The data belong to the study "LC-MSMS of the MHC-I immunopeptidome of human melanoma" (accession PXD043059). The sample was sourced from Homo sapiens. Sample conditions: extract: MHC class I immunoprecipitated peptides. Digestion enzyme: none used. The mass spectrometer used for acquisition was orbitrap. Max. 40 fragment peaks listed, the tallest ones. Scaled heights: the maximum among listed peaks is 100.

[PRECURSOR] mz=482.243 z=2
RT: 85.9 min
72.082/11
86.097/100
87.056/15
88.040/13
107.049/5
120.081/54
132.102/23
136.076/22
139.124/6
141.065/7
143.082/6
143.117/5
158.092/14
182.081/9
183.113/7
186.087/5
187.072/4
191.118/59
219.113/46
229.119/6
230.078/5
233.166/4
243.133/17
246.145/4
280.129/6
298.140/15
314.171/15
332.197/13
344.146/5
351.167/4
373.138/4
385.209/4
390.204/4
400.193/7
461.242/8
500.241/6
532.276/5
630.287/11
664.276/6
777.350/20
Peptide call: AFLEAADNL
Chance of being right: 0.99
Modified residues: none | Share of listed intensity explained: 70% | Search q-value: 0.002 | Source protein: Multifunctional methyltransferase subunit TRM112-like protein (TRMT112, Q9UI30) | Residues: 53-61
Marked peaks: Imm-L/I 86.097; Imm-N 87.056; Imm-D 88.040; Imm-F 120.081; y1 132.102; int AA 143.082; int AD 187.072; a2 191.118; b2 219.113; y2-NH3 229.119; int DN 230.078; int LE 243.133; y2 246.145; int LEA 314.171; b3 332.197; y3-NH3 344.146; int LEAA 385.209; int FLE 390.204; b4 461.242; b5 532.276